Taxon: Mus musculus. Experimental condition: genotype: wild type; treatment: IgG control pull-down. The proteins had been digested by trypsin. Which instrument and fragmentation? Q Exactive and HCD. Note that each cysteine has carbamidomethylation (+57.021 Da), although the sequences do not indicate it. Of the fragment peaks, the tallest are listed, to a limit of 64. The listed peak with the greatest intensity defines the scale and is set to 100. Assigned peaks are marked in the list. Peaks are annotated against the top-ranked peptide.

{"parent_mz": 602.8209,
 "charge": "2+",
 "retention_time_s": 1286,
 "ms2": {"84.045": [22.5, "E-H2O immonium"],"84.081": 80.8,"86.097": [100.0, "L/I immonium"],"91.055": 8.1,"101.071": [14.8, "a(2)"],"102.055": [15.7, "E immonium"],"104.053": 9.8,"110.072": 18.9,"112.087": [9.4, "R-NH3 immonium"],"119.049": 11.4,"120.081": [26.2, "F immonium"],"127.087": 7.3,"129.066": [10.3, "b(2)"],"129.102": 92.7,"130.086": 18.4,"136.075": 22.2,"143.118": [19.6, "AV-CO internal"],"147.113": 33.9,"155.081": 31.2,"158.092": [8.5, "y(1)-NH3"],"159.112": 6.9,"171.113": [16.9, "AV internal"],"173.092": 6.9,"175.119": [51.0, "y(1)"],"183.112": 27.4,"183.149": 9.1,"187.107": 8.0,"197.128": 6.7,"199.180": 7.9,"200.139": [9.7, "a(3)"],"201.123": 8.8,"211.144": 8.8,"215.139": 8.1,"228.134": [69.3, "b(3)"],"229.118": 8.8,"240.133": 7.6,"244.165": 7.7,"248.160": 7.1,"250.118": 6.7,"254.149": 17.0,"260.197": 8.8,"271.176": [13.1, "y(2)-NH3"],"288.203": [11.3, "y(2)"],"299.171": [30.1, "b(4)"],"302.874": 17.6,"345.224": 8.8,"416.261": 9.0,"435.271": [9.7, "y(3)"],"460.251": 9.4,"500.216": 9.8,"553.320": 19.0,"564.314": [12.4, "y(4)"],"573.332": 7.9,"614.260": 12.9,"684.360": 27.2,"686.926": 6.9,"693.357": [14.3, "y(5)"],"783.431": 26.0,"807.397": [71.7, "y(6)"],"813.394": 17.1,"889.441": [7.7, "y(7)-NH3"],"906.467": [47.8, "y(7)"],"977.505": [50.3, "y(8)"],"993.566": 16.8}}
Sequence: GAVAVNEEFLR
Estimated probability: 99%
Modifications: none
Chemical formula: C53H85N15O17
Calculated mass: 1203.6248 Da
Mass error: +2.0 ppm
Matched intensity: 48%
Cleavages seen: 9 of 10
Measured neutral mass: 1203.627 Da
Order taken from the database: G1-A2
Further peaks fit a co-eluting peptide: KAPGVMDNPLVMHQLR [z=3] - y(3) 416.261, y(4) 553.320, y(5) 684.360, y(6) 783.431, b(8) 813.394, y(8) 993.566